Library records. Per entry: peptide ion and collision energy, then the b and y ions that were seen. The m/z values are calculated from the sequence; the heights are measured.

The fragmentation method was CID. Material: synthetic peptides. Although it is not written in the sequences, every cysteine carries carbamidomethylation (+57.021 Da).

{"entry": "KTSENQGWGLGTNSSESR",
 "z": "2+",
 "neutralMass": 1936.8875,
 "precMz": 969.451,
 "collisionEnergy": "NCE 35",
 "peaks": [
  {"mass": 317.182, "relInt": 1, "ion": "b_3"},
  {"mass": 391.194, "relInt": 3, "ion": "y_3"},
  {"mass": 446.225, "relInt": 4, "ion": "b_4"},
  {"mass": 478.226, "relInt": 6, "ion": "y_4"},
  {"mass": 504.241, "relInt": 1, "ion": "y_10++"},
  {"mass": 560.267, "relInt": 5, "ion": "b_5"},
  {"mass": 565.258, "relInt": 12, "ion": "y_5"},
  {"mass": 579.781, "relInt": 1, "ion": "b_11++"},
  {"mass": 597.281, "relInt": 1, "ion": "y_11++"},
  {"mass": 630.304, "relInt": 1, "ion": "b_12++"},
  {"mass": 679.301, "relInt": 15, "ion": "y_6"},
  {"mass": 687.326, "relInt": 1, "ion": "b_13++"},
  {"mass": 688.326, "relInt": 7, "ion": "b_6"},
  {"mass": 745.348, "relInt": 6, "ion": "b_7"},
  {"mass": 774.358, "relInt": 1, "ion": "b_15++"},
  {"mass": 780.348, "relInt": 14, "ion": "y_7"},
  {"mass": 811.364, "relInt": 1, "ion": "y_15++"},
  {"mass": 837.370, "relInt": 79, "ion": "y_8"},
  {"mass": 854.880, "relInt": 3, "ion": "y_16++"},
  {"mass": 882.395, "relInt": 1, "ion": "b_17++"},
  {"mass": 905.404, "relInt": 21, "ion": "y_17++"},
  {"mass": 931.427, "relInt": 27, "ion": "b_8"},
  {"mass": 950.454, "relInt": 22, "ion": "y_9"},
  {"mass": 988.448, "relInt": 3, "ion": "b_9"},
  {"mass": 1007.475, "relInt": 100, "ion": "y_10"},
  {"mass": 1101.532, "relInt": 20, "ion": "b_10"},
  {"mass": 1158.554, "relInt": 4, "ion": "b_11"},
  {"mass": 1193.555, "relInt": 28, "ion": "y_11"},
  {"mass": 1250.576, "relInt": 63, "ion": "y_12"},
  {"mass": 1259.601, "relInt": 3, "ion": "b_12"},
  {"mass": 1373.644, "relInt": 5, "ion": "b_13"},
  {"mass": 1378.635, "relInt": 14, "ion": "y_13"},
  {"mass": 1460.676, "relInt": 2, "ion": "b_14"},
  {"mass": 1492.677, "relInt": 18, "ion": "y_14"},
  {"mass": 1547.708, "relInt": 1, "ion": "b_15"},
  {"mass": 1621.720, "relInt": 4, "ion": "y_15"},
  {"mass": 1676.751, "relInt": 12, "ion": "b_16"},
  {"mass": 1708.752, "relInt": 10, "ion": "y_16"},
  {"mass": 1763.783, "relInt": 3, "ion": "b_17"},
  {"mass": 1809.800, "relInt": 6, "ion": "y_17"}
]}

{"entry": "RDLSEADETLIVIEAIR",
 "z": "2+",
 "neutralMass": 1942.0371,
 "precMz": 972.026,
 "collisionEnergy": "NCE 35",
 "peaks": [
  {"mass": 272.135, "relInt": 1, "ion": "b_2"},
  {"mass": 288.203, "relInt": 1, "ion": "y_2"},
  {"mass": 359.240, "relInt": 9, "ion": "y_3"},
  {"mass": 385.219, "relInt": 2, "ion": "b_3"},
  {"mass": 458.704, "relInt": 1, "ion": "b_8++"},
  {"mass": 472.251, "relInt": 2, "ion": "b_4"},
  {"mass": 488.283, "relInt": 2, "ion": "y_4"},
  {"mass": 509.228, "relInt": 1, "ion": "b_9++"},
  {"mass": 514.329, "relInt": 1, "ion": "y_9++"},
  {"mass": 565.770, "relInt": 3, "ion": "b_10++"},
  {"mass": 601.294, "relInt": 18, "ion": "b_5"},
  {"mass": 601.367, "relInt": 18, "ion": "y_5"},
  {"mass": 622.312, "relInt": 5, "ion": "b_11++"},
  {"mass": 636.364, "relInt": 1, "ion": "y_11++"},
  {"mass": 671.846, "relInt": 4, "ion": "b_12++"},
  {"mass": 671.882, "relInt": 4, "ion": "y_12++"},
  {"mass": 672.331, "relInt": 6, "ion": "b_6"},
  {"mass": 700.435, "relInt": 8, "ion": "y_6"},
  {"mass": 728.388, "relInt": 1, "ion": "b_13++"},
  {"mass": 736.404, "relInt": 1, "ion": "y_13++"},
  {"mass": 779.920, "relInt": 1, "ion": "y_14++"},
  {"mass": 787.358, "relInt": 84, "ion": "b_7"},
  {"mass": 792.909, "relInt": 2, "ion": "b_14++"},
  {"mass": 813.519, "relInt": 6, "ion": "y_7"},
  {"mass": 828.428, "relInt": 3, "ion": "b_15++"},
  {"mass": 836.462, "relInt": 4, "ion": "y_15++"},
  {"mass": 884.970, "relInt": 1, "ion": "b_16++"},
  {"mass": 916.401, "relInt": 14, "ion": "b_8"},
  {"mass": 926.603, "relInt": 10, "ion": "y_8"},
  {"mass": 1017.448, "relInt": 4, "ion": "b_9"},
  {"mass": 1027.651, "relInt": 21, "ion": "y_9"},
  {"mass": 1130.532, "relInt": 13, "ion": "b_10"},
  {"mass": 1156.694, "relInt": 100, "ion": "y_10"},
  {"mass": 1243.616, "relInt": 14, "ion": "b_11"},
  {"mass": 1271.721, "relInt": 8, "ion": "y_11"},
  {"mass": 1342.685, "relInt": 39, "ion": "b_12"},
  {"mass": 1342.758, "relInt": 39, "ion": "y_12"},
  {"mass": 1455.769, "relInt": 6, "ion": "b_13"},
  {"mass": 1471.800, "relInt": 3, "ion": "y_13"},
  {"mass": 1558.832, "relInt": 6, "ion": "y_14"},
  {"mass": 1584.812, "relInt": 19, "ion": "b_14"},
  {"mass": 1655.849, "relInt": 6, "ion": "b_15"},
  {"mass": 1671.916, "relInt": 16, "ion": "y_15"},
  {"mass": 1768.933, "relInt": 12, "ion": "b_16"},
  {"mass": 1786.943, "relInt": 7, "ion": "y_16"}
]}

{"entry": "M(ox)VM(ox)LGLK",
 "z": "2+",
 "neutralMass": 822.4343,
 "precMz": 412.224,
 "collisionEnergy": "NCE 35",
 "peaks": [
  {"mass": 147.113, "relInt": 16, "ion": "y_1"},
  {"mass": 247.111, "relInt": 20, "ion": "b_2"},
  {"mass": 260.197, "relInt": 8, "ion": "y_2"},
  {"mass": 289.173, "relInt": 1, "ion": "y_5++"},
  {"mass": 317.218, "relInt": 21, "ion": "y_3"},
  {"mass": 338.707, "relInt": 7, "ion": "y_6++"},
  {"mass": 394.146, "relInt": 29, "ion": "b_3"},
  {"mass": 430.302, "relInt": 23, "ion": "y_4"},
  {"mass": 507.231, "relInt": 8, "ion": "b_4"},
  {"mass": 564.252, "relInt": 7, "ion": "b_5"},
  {"mass": 577.338, "relInt": 100, "ion": "y_5"},
  {"mass": 676.406, "relInt": 13, "ion": "y_6"},
  {"mass": 677.336, "relInt": 36, "ion": "b_6"}
]}

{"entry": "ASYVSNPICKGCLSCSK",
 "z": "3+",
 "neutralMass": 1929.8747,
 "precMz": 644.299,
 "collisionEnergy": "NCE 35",
 "peaks": [
  {"mass": 234.145, "relInt": 1, "ion": "y_2"},
  {"mass": 241.107, "relInt": 1, "ion": "y_4++"},
  {"mass": 322.140, "relInt": 5, "ion": "b_3"},
  {"mass": 377.665, "relInt": 2, "ion": "y_6++"},
  {"mass": 394.175, "relInt": 5, "ion": "y_3"},
  {"mass": 406.175, "relInt": 1, "ion": "y_7++"},
  {"mass": 421.208, "relInt": 8, "ion": "b_4"},
  {"mass": 470.223, "relInt": 9, "ion": "y_8++"},
  {"mass": 481.208, "relInt": 13, "ion": "y_4"},
  {"mass": 508.240, "relInt": 3, "ion": "b_5"},
  {"mass": 550.238, "relInt": 7, "ion": "y_9++"},
  {"mass": 560.776, "relInt": 1, "ion": "b_10++"},
  {"mass": 589.287, "relInt": 6, "ion": "b_11++"},
  {"mass": 594.292, "relInt": 10, "ion": "y_5"},
  {"mass": 606.780, "relInt": 3, "ion": "y_10++"},
  {"mass": 622.283, "relInt": 8, "ion": "b_6"},
  {"mass": 655.307, "relInt": 34, "ion": "y_11++"},
  {"mass": 669.302, "relInt": 8, "ion": "b_12++"},
  {"mass": 712.328, "relInt": 26, "ion": "y_12++"},
  {"mass": 719.336, "relInt": 1, "ion": "b_7"},
  {"mass": 725.844, "relInt": 7, "ion": "b_13++"},
  {"mass": 754.322, "relInt": 5, "ion": "y_6"},
  {"mass": 755.844, "relInt": 100, "ion": "y_13++"},
  {"mass": 769.361, "relInt": 5, "ion": "b_14++"},
  {"mass": 805.378, "relInt": 55, "ion": "y_14++"},
  {"mass": 811.344, "relInt": 3, "ion": "y_7"},
  {"mass": 832.420, "relInt": 2, "ion": "b_8"},
  {"mass": 849.376, "relInt": 3, "ion": "b_15++"},
  {"mass": 886.910, "relInt": 50, "ion": "y_15++"},
  {"mass": 892.892, "relInt": 2, "ion": "b_16++"},
  {"mass": 930.426, "relInt": 6, "ion": "y_16++"},
  {"mass": 939.439, "relInt": 1, "ion": "y_8"},
  {"mass": 992.451, "relInt": 2, "ion": "b_9"},
  {"mass": 1099.469, "relInt": 1, "ion": "y_9"},
  {"mass": 1120.546, "relInt": 1, "ion": "b_10"},
  {"mass": 1177.567, "relInt": 1, "ion": "b_11"},
  {"mass": 1337.598, "relInt": 1, "ion": "b_12"}
]}

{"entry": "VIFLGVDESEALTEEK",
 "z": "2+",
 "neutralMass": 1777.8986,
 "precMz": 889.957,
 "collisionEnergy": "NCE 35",
 "peaks": [
  {"mass": 276.155, "relInt": 4, "ion": "y_2"},
  {"mass": 360.228, "relInt": 16, "ion": "b_3"},
  {"mass": 405.198, "relInt": 12, "ion": "y_3"},
  {"mass": 453.724, "relInt": 1, "ion": "y_8++"},
  {"mass": 473.312, "relInt": 16, "ion": "b_4"},
  {"mass": 506.246, "relInt": 46, "ion": "y_4"},
  {"mass": 518.246, "relInt": 1, "ion": "y_9++"},
  {"mass": 530.334, "relInt": 20, "ion": "b_5"},
  {"mass": 619.330, "relInt": 24, "ion": "y_5"},
  {"mass": 625.293, "relInt": 9, "ion": "y_11++"},
  {"mass": 629.402, "relInt": 34, "ion": "b_6"},
  {"mass": 653.804, "relInt": 6, "ion": "y_12++"},
  {"mass": 690.367, "relInt": 24, "ion": "y_6"},
  {"mass": 710.346, "relInt": 16, "ion": "y_13++"},
  {"mass": 744.429, "relInt": 18, "ion": "b_7"},
  {"mass": 783.880, "relInt": 100, "ion": "y_14++"},
  {"mass": 819.409, "relInt": 25, "ion": "y_7"},
  {"mass": 840.422, "relInt": 4, "ion": "y_15++"},
  {"mass": 873.472, "relInt": 25, "ion": "b_8"},
  {"mass": 906.441, "relInt": 29, "ion": "y_8"},
  {"mass": 960.504, "relInt": 10, "ion": "b_9"},
  {"mass": 1035.484, "relInt": 25, "ion": "y_9"},
  {"mass": 1089.546, "relInt": 17, "ion": "b_10"},
  {"mass": 1150.511, "relInt": 95, "ion": "y_10"},
  {"mass": 1160.583, "relInt": 36, "ion": "b_11"},
  {"mass": 1249.579, "relInt": 30, "ion": "y_11"},
  {"mass": 1273.667, "relInt": 36, "ion": "b_12"},
  {"mass": 1306.601, "relInt": 98, "ion": "y_12"},
  {"mass": 1374.715, "relInt": 17, "ion": "b_13"},
  {"mass": 1419.685, "relInt": 21, "ion": "y_13"},
  {"mass": 1503.758, "relInt": 7, "ion": "b_14"},
  {"mass": 1566.753, "relInt": 9, "ion": "y_14"},
  {"mass": 1632.800, "relInt": 8, "ion": "b_15"}
]}

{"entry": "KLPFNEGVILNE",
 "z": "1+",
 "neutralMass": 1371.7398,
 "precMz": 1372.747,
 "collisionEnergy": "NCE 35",
 "peaks": [
  {"mass": 486.307, "relInt": 1, "ion": "b_4"},
  {"mass": 488.271, "relInt": 17, "ion": "y_4"},
  {"mass": 587.340, "relInt": 1, "ion": "y_5"},
  {"mass": 600.350, "relInt": 4, "ion": "b_5"},
  {"mass": 644.361, "relInt": 32, "ion": "y_6"},
  {"mass": 729.393, "relInt": 21, "ion": "b_6"},
  {"mass": 773.404, "relInt": 3, "ion": "y_7"},
  {"mass": 786.414, "relInt": 4, "ion": "b_7"},
  {"mass": 885.483, "relInt": 52, "ion": "b_8"},
  {"mass": 887.447, "relInt": 7, "ion": "y_8"},
  {"mass": 998.567, "relInt": 88, "ion": "b_9"},
  {"mass": 1034.515, "relInt": 1, "ion": "y_9"},
  {"mass": 1111.651, "relInt": 94, "ion": "b_10"},
  {"mass": 1131.568, "relInt": 100, "ion": "y_10"},
  {"mass": 1225.694, "relInt": 63, "ion": "b_11"},
  {"mass": 1244.652, "relInt": 23, "ion": "y_11"}
]}

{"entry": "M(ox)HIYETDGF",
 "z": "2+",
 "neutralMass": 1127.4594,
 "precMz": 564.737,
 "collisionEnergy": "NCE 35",
 "peaks": [
  {"mass": 166.086, "relInt": 17, "ion": "y_1"},
  {"mass": 223.108, "relInt": 41, "ion": "y_2"},
  {"mass": 281.128, "relInt": 1, "ion": "b_4++"},
  {"mass": 285.102, "relInt": 8, "ion": "b_2"},
  {"mass": 338.135, "relInt": 17, "ion": "y_3"},
  {"mass": 345.649, "relInt": 1, "ion": "b_5++"},
  {"mass": 396.173, "relInt": 4, "ion": "b_6++"},
  {"mass": 398.186, "relInt": 28, "ion": "b_3"},
  {"mass": 439.182, "relInt": 42, "ion": "y_4"},
  {"mass": 453.687, "relInt": 7, "ion": "b_7++"},
  {"mass": 482.197, "relInt": 51, "ion": "b_8++"},
  {"mass": 491.219, "relInt": 11, "ion": "y_8++"},
  {"mass": 690.292, "relInt": 100, "ion": "b_5"},
  {"mass": 731.288, "relInt": 10, "ion": "y_6"},
  {"mass": 791.339, "relInt": 48, "ion": "b_6"},
  {"mass": 844.372, "relInt": 4, "ion": "y_7"},
  {"mass": 906.366, "relInt": 81, "ion": "b_7"},
  {"mass": 963.388, "relInt": 84, "ion": "b_8"},
  {"mass": 981.431, "relInt": 1, "ion": "y_8"}
]}

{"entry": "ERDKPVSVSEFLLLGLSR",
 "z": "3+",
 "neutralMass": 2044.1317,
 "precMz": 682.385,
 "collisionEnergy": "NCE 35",
 "peaks": [
  {"mass": 201.093, "relInt": 1, "ion": "b_3++"},
  {"mass": 262.151, "relInt": 7, "ion": "y_2"},
  {"mass": 273.174, "relInt": 1, "ion": "y_5++"},
  {"mass": 286.151, "relInt": 2, "ion": "b_2"},
  {"mass": 313.666, "relInt": 1, "ion": "b_5++"},
  {"mass": 363.201, "relInt": 1, "ion": "b_6++"},
  {"mass": 375.235, "relInt": 14, "ion": "y_3"},
  {"mass": 386.258, "relInt": 1, "ion": "y_7++"},
  {"mass": 401.178, "relInt": 5, "ion": "b_3"},
  {"mass": 406.717, "relInt": 3, "ion": "b_7++"},
  {"mass": 432.257, "relInt": 100, "ion": "y_4"},
  {"mass": 456.251, "relInt": 9, "ion": "b_8++"},
  {"mass": 499.767, "relInt": 4, "ion": "b_9++"},
  {"mass": 524.313, "relInt": 1, "ion": "y_9++"},
  {"mass": 529.273, "relInt": 5, "ion": "b_4"},
  {"mass": 545.341, "relInt": 56, "ion": "y_5"},
  {"mass": 564.288, "relInt": 14, "ion": "b_10++"},
  {"mass": 617.364, "relInt": 4, "ion": "y_11++"},
  {"mass": 626.326, "relInt": 4, "ion": "b_5"},
  {"mass": 637.822, "relInt": 17, "ion": "b_11++"},
  {"mass": 658.425, "relInt": 55, "ion": "y_6"},
  {"mass": 660.880, "relInt": 11, "ion": "y_12++"},
  {"mass": 694.364, "relInt": 18, "ion": "b_12++"},
  {"mass": 710.414, "relInt": 1, "ion": "y_13++"},
  {"mass": 725.394, "relInt": 11, "ion": "b_6"},
  {"mass": 750.906, "relInt": 52, "ion": "b_13++"},
  {"mass": 758.940, "relInt": 5, "ion": "y_14++"},
  {"mass": 771.509, "relInt": 28, "ion": "y_7"},
  {"mass": 807.448, "relInt": 91, "ion": "b_14++"},
  {"mass": 812.426, "relInt": 4, "ion": "b_7"},
  {"mass": 822.988, "relInt": 4, "ion": "y_15++"},
  {"mass": 835.959, "relInt": 24, "ion": "b_15++"},
  {"mass": 880.501, "relInt": 1, "ion": "y_16++"},
  {"mass": 892.501, "relInt": 20, "ion": "b_16++"},
  {"mass": 911.495, "relInt": 21, "ion": "b_8"},
  {"mass": 918.577, "relInt": 26, "ion": "y_8"},
  {"mass": 936.017, "relInt": 6, "ion": "b_17++"},
  {"mass": 958.552, "relInt": 1, "ion": "y_17++"},
  {"mass": 998.527, "relInt": 2, "ion": "b_9"},
  {"mass": 1047.620, "relInt": 9, "ion": "y_9"},
  {"mass": 1127.569, "relInt": 3, "ion": "b_10"},
  {"mass": 1134.652, "relInt": 13, "ion": "y_10"},
  {"mass": 1233.720, "relInt": 1, "ion": "y_11"},
  {"mass": 1274.638, "relInt": 1, "ion": "b_11"},
  {"mass": 1320.752, "relInt": 3, "ion": "y_12"},
  {"mass": 1387.722, "relInt": 1, "ion": "b_12"},
  {"mass": 1419.821, "relInt": 1, "ion": "y_13"},
  {"mass": 1500.806, "relInt": 1, "ion": "b_13"}
]}